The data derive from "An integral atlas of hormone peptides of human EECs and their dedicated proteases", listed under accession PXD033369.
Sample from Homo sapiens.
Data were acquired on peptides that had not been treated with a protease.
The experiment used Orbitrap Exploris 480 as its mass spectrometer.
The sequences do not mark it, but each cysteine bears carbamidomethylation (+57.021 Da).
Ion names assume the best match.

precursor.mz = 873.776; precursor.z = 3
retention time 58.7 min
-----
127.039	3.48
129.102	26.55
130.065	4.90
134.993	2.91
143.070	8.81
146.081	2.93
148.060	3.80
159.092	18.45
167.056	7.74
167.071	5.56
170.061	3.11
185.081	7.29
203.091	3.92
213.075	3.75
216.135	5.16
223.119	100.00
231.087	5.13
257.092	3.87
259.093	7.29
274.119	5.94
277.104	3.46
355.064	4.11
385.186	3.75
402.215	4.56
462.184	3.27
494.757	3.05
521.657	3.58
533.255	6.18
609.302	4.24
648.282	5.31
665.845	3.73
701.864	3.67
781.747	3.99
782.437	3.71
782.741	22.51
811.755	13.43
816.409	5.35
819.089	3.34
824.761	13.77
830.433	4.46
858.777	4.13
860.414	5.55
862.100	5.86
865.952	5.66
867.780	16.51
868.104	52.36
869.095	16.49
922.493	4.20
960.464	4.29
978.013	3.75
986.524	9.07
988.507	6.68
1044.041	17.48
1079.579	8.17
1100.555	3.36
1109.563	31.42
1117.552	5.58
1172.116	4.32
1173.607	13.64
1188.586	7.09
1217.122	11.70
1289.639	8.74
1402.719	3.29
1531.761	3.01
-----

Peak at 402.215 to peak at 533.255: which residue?
It works out to 131.040, which fits methionine (M) (residue mass 131.040).

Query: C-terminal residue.
E, glutamate.

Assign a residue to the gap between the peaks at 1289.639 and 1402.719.
They sit 113.080 apart, and that matches leucine or isoleucine (L/I) (residue mass 113.084).

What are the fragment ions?
* 148.060 = y(1) +E
* 277.104 = y(2) +E
* 462.184 = y(4) +GQ
* 860.414 = y(7) +RLE
* 988.507 = y(8) +K
* 494.757 = y(8)²⁺
* 1117.552 = y(9) +E
* 1188.586 = y(10) +A
* 1289.639 = y(11) +T
* 1402.719 = y(12) +L
* 701.864 = y(12)²⁺
* 1531.761 = y(13) +E
* 830.433 = y(14)²⁺ +K
* 865.952 = y(15)²⁺ +A
* 922.493 = y(16)²⁺ +L
* 986.524 = y(17)²⁺ +Q
* 1044.041 = y(18)²⁺ +D
* 1109.563 = y(19)²⁺ +M
* 1173.607 = y(20)²⁺ +K
* 782.741 = y(20)³⁺
* 1217.122 = y(21)²⁺ +S
* 811.755 = y(21)³⁺
* 274.119 = b(2) +WS
* 402.215 = b(3) +K
* 533.255 = b(4) +M
* 648.282 = b(5) +D
* 960.464 = b(8) +QLA
* 609.302 = b(10)²⁺ +KE
* 665.845 = b(11)²⁺ +L
* 816.409 = b(14)²⁺ +TAE
* 1079.579 = b(18)²⁺
* 1172.116 = b(20)²⁺ +GQ
* 259.093 = y(2)-H2O
* 978.013 = y(17)-NH3²⁺
* 1100.555 = y(19)-H2O²⁺
* 385.186 = b(3)-NH3
* 867.780 = parent-H2O³⁺
* 868.104 = parent-NH3³⁺
* 216.135 = internal SK
* 159.092 = imm W

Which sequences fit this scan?
WSKMDQLAKELTAEKRLEGQEE
Certainty: 99%
Lower-ranked matches: none